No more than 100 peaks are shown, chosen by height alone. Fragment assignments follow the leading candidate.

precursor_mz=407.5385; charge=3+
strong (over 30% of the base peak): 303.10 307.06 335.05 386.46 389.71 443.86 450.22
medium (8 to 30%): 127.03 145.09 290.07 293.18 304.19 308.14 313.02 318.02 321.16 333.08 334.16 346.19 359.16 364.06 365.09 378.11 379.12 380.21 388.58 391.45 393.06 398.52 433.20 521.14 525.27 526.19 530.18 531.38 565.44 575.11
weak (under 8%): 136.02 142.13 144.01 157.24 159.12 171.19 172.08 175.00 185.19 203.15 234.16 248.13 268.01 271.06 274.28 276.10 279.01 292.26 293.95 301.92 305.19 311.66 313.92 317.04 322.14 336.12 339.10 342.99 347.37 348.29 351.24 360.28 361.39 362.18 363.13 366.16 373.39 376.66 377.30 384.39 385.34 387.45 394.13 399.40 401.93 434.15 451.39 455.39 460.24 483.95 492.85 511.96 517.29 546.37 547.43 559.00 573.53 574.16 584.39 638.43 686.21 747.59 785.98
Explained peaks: 175.00 y1 +R, 303.10 y2 +K, 546.37 y4 +KD, 386.46 y6^2 +PQ, 443.86 y7^2 +D, 525.27 y8^2 +Y, 172.08 b1 +[Carbamidomethyl]-N, 335.05 b2 +Y, 450.22 b3 +D, 318.02 b2-NH3, 307.06 a2, 136.02 Imm-Y, 451.39 b3+i
Candidate sequences:
1) [Carbamidomethyl]-NYDPQKDKR	65%
Precursor neutral mass: 1219.594 Da

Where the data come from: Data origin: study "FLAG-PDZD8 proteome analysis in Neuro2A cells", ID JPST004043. The origin of the sample is Mus musculus. The study identifies proteins that bind PDZD8 in mouse Neuro2A cells. FLAG-PDZD8 complexes were purified with anti-FLAG antibody from cells stably expressing FLAG-PDZD8 or a control vector, and peptides found in the control were subtracted from those in the FLAG-PDZD8 pull-down. Experimental condition: strain: Neuro2A; material: anti-FLAG immunoprecipitate from whole cell extract; extract: anti-FLAG affinity purification, SDS-PAGE. Protease used: trypsin. Note that the instrument was LTQ Orbitrap. Fragments were measured at unit resolution, so match them within 0.5 m/z.